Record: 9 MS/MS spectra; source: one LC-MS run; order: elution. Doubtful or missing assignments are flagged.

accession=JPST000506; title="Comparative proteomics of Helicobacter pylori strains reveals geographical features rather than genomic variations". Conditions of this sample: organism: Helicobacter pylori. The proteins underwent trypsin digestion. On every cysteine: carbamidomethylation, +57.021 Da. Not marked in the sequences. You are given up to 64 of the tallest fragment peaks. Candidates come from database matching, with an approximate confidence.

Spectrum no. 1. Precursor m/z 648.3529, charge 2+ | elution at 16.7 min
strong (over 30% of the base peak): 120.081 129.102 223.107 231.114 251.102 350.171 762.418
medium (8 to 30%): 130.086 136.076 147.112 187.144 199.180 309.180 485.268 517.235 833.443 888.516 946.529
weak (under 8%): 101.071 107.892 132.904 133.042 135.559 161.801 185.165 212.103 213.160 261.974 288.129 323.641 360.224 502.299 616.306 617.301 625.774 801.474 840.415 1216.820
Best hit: SYVLAPYQQVK
Probability: 99%
Could also be: n/a
Bonds covered: 6 of 10
Labelled peaks: y1 = 147.112, y4 = 502.299, y6 = 762.418, y7 = 833.443, y8 = 946.529, b2 = 251.102, b3 = 350.171, y1-H2O = 129.102, y1-NH3 = 130.086, y4-NH3 = 485.268, a2 = 223.107, internal VL-CO = 185.165, internal VL = 213.160, internal PYQQ = 517.235, internal PYQQV = 616.306, immonium Q = 101.071, immonium Y = 136.076

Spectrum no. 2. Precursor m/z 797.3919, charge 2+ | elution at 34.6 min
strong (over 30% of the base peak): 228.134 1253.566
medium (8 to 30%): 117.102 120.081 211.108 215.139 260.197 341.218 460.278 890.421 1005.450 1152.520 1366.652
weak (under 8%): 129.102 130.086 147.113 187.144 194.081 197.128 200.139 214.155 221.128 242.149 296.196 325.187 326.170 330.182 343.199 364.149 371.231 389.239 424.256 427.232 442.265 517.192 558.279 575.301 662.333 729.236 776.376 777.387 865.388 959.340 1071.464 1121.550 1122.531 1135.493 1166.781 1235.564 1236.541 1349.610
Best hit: VQITFDNNSDAEIK
Probability: 99%
Could also be: n/a
Bonds covered: 12 of 13
Labelled peaks: y1 = 147.113, y2 = 260.197, y3 = 389.239, y4 = 460.278, y5 = 575.301, y6 = 662.333, y7 = 776.376, y8 = 890.421, y9 = 1005.450, y10 = 1152.520, y11 = 1253.566, y12 = 1366.652, b2 = 228.134, b3 = 341.218, b4 = 442.265, y1-H2O = 129.102, y1-NH3 = 130.086, y3-H2O = 371.231, y5-NH3 = 558.279, y10-NH3 = 1135.493, y11-H2O = 1235.564, y11-NH3 = 1236.541, y12-NH3 = 1349.610, b2-NH3 = 211.108, b4-H2O = 424.256, a2 = 200.139, internal IT-CO = 187.144, internal IT-H2O = 197.128, internal QI-CO = 214.155, internal IT = 215.139, internal QI = 242.149, internal QIT-H2O = 325.187, internal QIT = 343.199, internal TFD = 364.149, immonium F = 120.081

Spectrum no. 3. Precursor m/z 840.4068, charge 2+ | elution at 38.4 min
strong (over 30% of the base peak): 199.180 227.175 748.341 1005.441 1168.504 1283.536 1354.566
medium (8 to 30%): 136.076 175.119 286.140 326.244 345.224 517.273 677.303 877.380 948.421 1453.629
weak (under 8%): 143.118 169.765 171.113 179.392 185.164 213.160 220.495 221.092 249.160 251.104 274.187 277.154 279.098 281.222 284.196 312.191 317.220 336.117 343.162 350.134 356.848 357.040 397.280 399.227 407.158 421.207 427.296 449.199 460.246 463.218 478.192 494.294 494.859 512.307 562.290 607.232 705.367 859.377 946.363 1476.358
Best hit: LIVADYGAEACGDAVR
Probability: 99%
Could also be: n/a
Bonds covered: 13 of 15
Labelled peaks: y1 = 175.119, y2 = 274.187, y3 = 345.224, y5 = 517.273, y6 = 677.303, y7 = 748.341, y8 = 877.380, y9 = 948.421, y10 = 1005.441, y11 = 1168.504, y12 = 1283.536, y13 = 1354.566, y14 = 1453.629, b2 = 227.175, b3 = 326.244, b4 = 397.280, b5 = 512.307, y8-H2O = 859.377, b5-H2O = 494.294, a2 = 199.180, internal VA-CO = 143.118, internal VA = 171.113, internal IV-CO = 185.164, internal IV = 213.160, internal YG = 221.092, internal DY-CO = 251.104, internal DY = 279.098, internal IVA = 284.196, internal VAD = 286.140, internal DYG = 336.117, internal GDAV = 343.162, internal ADY = 350.134, internal ADYG = 407.158, immonium Y = 136.076

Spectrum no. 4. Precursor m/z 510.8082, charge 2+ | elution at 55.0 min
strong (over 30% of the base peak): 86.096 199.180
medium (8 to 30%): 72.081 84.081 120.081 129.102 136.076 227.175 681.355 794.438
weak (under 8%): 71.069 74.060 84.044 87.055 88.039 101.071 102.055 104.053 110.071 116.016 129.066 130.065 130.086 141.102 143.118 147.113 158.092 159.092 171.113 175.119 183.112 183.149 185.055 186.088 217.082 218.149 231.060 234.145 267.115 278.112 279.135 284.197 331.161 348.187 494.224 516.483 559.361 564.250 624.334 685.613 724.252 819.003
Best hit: LIIGLYNSK
Probability: 70%
Could also be: IIIGLYNSK 30%
Labelled peaks for the leading candidate: y1 = 147.113, y2 = 234.145, y3 = 348.187, y5 = 624.334, y6 = 681.355, y7 = 794.438, b2 = 227.175, y1-H2O = 129.102, y1-NH3 = 130.086, y3-NH3 = 331.161, y4-NH3 = 494.224, a2 = 199.180, internal IG-CO = 143.118, internal IG = 171.113, internal YN = 278.112, internal IIG = 284.197, immonium K-NH3 = 84.081, immonium L/I = 86.096, immonium N = 87.055, immonium Y = 136.076

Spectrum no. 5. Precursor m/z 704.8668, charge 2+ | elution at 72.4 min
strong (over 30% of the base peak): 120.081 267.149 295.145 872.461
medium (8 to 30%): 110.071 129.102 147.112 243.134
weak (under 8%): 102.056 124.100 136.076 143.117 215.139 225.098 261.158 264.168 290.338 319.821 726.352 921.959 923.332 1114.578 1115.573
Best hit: FFIEPSSFHAVK
Probability: 90%
Could also be: n/a
Bonds covered: 3 of 11
Labelled peaks: y1 = 147.112, y8 = 872.461, y10 = 1114.578, b2 = 295.145, y1-H2O = 129.102, a2 = 267.149, internal IE-CO = 215.139, internal IE = 243.134, internal FI = 261.158, immonium E = 102.056, immonium H = 110.071, immonium F = 120.081, y10 13C = 1115.573

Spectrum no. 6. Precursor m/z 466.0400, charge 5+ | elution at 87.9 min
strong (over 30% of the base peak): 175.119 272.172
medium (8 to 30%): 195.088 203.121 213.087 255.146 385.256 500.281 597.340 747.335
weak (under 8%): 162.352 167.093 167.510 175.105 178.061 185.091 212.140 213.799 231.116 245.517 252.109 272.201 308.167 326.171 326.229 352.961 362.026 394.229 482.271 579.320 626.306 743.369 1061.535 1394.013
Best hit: VMGHQGHIFNLGHGMLPDLPR
Probability: 90%
Could also be: n/a
Bonds covered: 8 of 20
Labelled peaks: y1 = 175.119, y2 = 272.172, y3 = 385.256, y4 = 500.281, y5 = 597.340, b2 = 231.116, b7 = 747.335, b14^2+ = 743.369, y2-NH3 = 255.146, y4-H2O = 482.271, y5-H2O = 579.320, a2 = 203.121, internal GH-CO = 167.093, internal PD-CO = 185.091, internal GH = 195.088, internal PD = 213.087, internal GHG = 252.109, internal LPD = 326.171

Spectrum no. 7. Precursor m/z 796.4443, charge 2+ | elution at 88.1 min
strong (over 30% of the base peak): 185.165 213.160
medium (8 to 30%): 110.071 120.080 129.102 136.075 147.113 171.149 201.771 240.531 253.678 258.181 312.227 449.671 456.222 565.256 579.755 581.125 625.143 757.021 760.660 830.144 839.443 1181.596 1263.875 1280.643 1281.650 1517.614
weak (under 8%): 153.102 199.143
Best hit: LVVVDNLGNIVHGDK
Probability: 90%
Could also be: n/a
Bonds covered: 6 of 14
Labelled peaks: y1 = 147.113, y4 = 456.222, y8 = 839.443, y11 = 1181.596, y12 = 1280.643, b2 = 213.160, b3 = 312.227, y1-H2O = 129.102, a2 = 185.165, internal VV-CO = 171.149, internal VV = 199.143, immonium H = 110.071, y12 13C = 1281.650

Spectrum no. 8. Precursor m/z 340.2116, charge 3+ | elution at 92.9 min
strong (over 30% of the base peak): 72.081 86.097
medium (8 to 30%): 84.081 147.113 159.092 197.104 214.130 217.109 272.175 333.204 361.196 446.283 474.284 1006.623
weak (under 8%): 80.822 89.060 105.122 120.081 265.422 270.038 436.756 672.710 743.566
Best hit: GRFLVWLK
Probability: 98%
Could also be: n/a
Bonds covered: 5 of 7
Labelled peaks: y1 = 147.113, y3 = 446.283, b2 = 214.130, b3 = 361.196, b4 = 474.284, b7^2+ = 436.756, b2-NH3 = 197.104, a3 = 333.204, immonium V = 72.081, immonium K-NH3 = 84.081, immonium L/I = 86.097, immonium F = 120.081, immonium W = 159.092

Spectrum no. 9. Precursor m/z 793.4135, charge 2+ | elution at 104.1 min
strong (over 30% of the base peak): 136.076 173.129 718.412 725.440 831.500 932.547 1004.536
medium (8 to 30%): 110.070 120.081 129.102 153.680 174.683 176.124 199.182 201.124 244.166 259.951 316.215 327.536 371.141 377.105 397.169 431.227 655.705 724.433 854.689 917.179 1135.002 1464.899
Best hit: LDYDFTLSLTNRK
Probability: 90%
Could also be: n/a
Bonds covered: 3 of 12
Labelled peaks: y6 = 718.412, y7 = 831.500, y8 = 932.547, y1-H2O = 129.102, a2 = 201.124, immonium F = 120.081, immonium Y = 136.076